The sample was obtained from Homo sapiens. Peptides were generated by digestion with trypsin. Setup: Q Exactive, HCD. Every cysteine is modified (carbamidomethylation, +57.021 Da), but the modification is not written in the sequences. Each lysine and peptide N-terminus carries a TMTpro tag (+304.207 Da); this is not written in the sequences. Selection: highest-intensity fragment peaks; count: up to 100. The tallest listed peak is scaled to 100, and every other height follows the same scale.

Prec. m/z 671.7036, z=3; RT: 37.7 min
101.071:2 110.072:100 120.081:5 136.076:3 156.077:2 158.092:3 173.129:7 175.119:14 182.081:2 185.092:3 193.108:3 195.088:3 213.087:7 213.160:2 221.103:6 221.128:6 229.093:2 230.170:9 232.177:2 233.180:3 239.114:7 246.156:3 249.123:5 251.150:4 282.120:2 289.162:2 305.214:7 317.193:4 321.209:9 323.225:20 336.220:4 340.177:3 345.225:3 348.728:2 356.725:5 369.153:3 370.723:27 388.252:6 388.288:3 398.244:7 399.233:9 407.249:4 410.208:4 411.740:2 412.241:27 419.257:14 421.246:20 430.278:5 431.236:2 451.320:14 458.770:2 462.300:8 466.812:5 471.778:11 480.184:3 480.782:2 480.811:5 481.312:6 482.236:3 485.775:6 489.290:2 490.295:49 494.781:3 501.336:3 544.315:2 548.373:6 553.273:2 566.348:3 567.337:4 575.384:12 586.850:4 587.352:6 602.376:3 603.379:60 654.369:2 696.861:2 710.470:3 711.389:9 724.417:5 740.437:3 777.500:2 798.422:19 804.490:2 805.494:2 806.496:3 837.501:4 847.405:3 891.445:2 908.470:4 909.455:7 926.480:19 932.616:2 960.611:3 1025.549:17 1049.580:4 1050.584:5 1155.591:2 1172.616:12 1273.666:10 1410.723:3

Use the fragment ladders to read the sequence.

The uncharged mass of the precursor at m/z 671.7036 (3+) is 2012.089 Da.

From the C-terminus, the y series, with water plus one proton (19.018) as its origin:
y1 175.119: +156.101 = R
y2 246.156: +71.037 = A
y3 317.193: +71.037 = A
y4 430.278: +113.085 = L/I
y5 567.337: +137.059 = H
y6 654.369: +87.032 = S
y7 711.389: +57.020 = G
y8 798.422: +87.033 = S
y9 926.480: +128.058 = Q
y10 1025.549: +99.069 = V
y11 1172.616: +147.067 = F
y12 1273.666: +101.050 = T
y13 1410.723: +137.057 = H
Subtract the last y ion from the whole peptide (MH+): 602.37 = a stretch of undetermined residues

b ladder (N-terminus first), start = proton (1.007):
b1 419.257: +418.250 = N with the terminal +304.21
b2 490.295: +71.038 = A
b3 603.379: +113.084 = L/I
b4 740.437: +137.058 = H

The peptide assignment is NAIHTFVQSGSHLAAR, for which the calculated mass is 2012.088 Da. The ladders do not distinguish L from I.

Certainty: 99%
What each peak is:
Imm-H	110.07
b(3)	603.38
b(2)	490.30
b(5)-H2O++	412.24
b(4)++	370.72
b(5)++	421.25
y(9)	926.48
y(8)	798.42
y(10)	1025.55
y(1)	175.12
b(1)	419.26
a(3)	575.38
y(11)	1172.62
y(12)	1273.67
y(7)	711.39
a(2)	462.30
whole tag	305.21
internal HT	239.11
y(9)-NH3	909.46
internal HT-H2O	221.10
internal TF-CO	221.13
b(6)-H2O++	485.78
Imm-F	120.08
y(4)	430.28
internal TF	249.12
internal IH	251.15
y(3)	317.19
y(5)	567.34
y(9)-H2O	908.47
y(13)	1410.72
b(6)++	494.78
internal SGSH	369.15
b(4)	740.44
y(1)-NH3	158.09
y(2)	246.16
y(13)-H2O++	696.86
Imm-Q	101.07
y(11)-NH3	1155.59
y(6)	654.37
b(7)++	544.32
internal GSH	282.12